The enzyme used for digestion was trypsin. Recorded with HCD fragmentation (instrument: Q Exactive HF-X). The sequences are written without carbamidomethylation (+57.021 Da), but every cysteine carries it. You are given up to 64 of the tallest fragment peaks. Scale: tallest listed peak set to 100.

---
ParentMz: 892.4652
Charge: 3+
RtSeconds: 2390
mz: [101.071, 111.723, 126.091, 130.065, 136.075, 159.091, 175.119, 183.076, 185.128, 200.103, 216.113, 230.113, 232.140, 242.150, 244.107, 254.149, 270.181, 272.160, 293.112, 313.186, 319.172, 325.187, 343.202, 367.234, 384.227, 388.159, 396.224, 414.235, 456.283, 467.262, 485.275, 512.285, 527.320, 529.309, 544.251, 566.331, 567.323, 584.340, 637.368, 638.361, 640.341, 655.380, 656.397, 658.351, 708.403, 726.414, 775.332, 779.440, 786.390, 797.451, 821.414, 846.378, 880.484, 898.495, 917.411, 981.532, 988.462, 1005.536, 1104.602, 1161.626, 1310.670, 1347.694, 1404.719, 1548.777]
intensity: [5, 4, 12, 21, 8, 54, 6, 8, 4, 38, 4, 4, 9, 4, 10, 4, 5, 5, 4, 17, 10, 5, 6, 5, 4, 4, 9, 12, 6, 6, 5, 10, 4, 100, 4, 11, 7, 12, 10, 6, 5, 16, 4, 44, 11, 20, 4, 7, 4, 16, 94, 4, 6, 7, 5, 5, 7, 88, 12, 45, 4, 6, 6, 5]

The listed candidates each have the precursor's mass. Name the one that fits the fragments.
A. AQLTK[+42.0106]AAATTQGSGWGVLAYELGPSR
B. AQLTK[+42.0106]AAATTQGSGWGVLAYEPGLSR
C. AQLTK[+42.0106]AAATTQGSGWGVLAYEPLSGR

Candidate C. b and y ions matched in the spectrum: 19 for A, 19 for B and 21 for C.

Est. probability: 99%
Assignments:
* 175.119 = y1
* 232.140 = y2
* 319.172 = y3
* 529.309 = y5
* 658.351 = y6
* 821.414 = y7
* 1005.536 = y9
* 1104.602 = y10
* 1161.626 = y11
* 1347.694 = y12
* 1404.719 = y13
* 1548.777 = y15
* 200.103 = b2
* 313.186 = b3
* 414.235 = b4
* 584.340 = b5
* 655.380 = b6
* 726.414 = b7
* 797.451 = b8
* 898.495 = b9
* 786.390 = b16^2
* 512.285 = y5-NH3
* 640.341 = y6-H2O
* 183.076 = b2-NH3
* 396.224 = b4-H2O
* 566.331 = b5-H2O
* 637.368 = b6-H2O
* 708.403 = b7-H2O
* 779.440 = b8-H2O
* 880.484 = b9-H2O
* 981.532 = b10-H2O
* 1310.670 = b14-H2O
* 185.128 = internal LA
* 216.113 = internal GW-CO
* 230.113 = internal TQ
* 242.150 = internal QL
* 244.107 = internal GW
* 254.149 = internal TK[+42.0106]-H2O
* 270.181 = internal GVL
* 272.160 = internal TK[+42.0106]
* 293.112 = internal YE
* 388.159 = internal GSGW
* 456.283 = internal LTK[+42.0106]A
* 101.071 = immonium Q
* 126.091 = immonium K(ac)-NH3
* 136.075 = immonium Y
* 159.091 = immonium W